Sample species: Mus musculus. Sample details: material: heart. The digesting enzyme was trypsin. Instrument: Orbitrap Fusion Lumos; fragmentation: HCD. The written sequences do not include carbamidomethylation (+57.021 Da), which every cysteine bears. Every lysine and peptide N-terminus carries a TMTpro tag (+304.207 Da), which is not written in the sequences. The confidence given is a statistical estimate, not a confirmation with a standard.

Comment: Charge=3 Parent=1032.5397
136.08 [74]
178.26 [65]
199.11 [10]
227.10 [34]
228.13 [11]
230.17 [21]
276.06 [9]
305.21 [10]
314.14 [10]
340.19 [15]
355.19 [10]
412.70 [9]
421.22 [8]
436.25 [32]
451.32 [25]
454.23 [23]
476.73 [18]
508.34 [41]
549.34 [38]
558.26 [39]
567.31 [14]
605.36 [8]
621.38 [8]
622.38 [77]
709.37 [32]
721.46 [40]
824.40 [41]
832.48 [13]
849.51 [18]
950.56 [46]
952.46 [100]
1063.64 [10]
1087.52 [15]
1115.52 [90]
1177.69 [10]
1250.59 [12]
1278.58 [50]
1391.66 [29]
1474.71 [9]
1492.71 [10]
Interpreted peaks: immonium Y 136.08, int. PE-CO 199.11, int. PE 227.10, int. LN 228.13, int. CD 276.06, tag ion 305.21, int. SPE 314.14, int. PEL 340.19, b1 436.25, y1 451.32, int. PELN 454.23, y2 508.34, b2 549.34, int. PELNL 567.31, y3-NH3 605.36, y3 622.38, b3 709.37, y4 721.46, b4 824.40, y5-NH3 832.48, y5 849.51, y6 950.56, b5 952.46, y7 1063.64, a6 1087.52, b6 1115.52, y8 1177.69, a7 1250.59, b7 1278.58, b8 1391.66, b9-H2O 1474.71, b9 1492.71
Interpretation: MLCDQYYLTSPELNLTQVNGK
Match confidence: confident, 99%
Theoretical neutral mass: 3094.5964 Da
Explained intensity: 84%
Bonds covered: 17 of 20
Protein: [Pyruvate dehydrogenase (acetyl-transferring)] kinase isozyme 4, mitochondrial (Pdk4, O70571)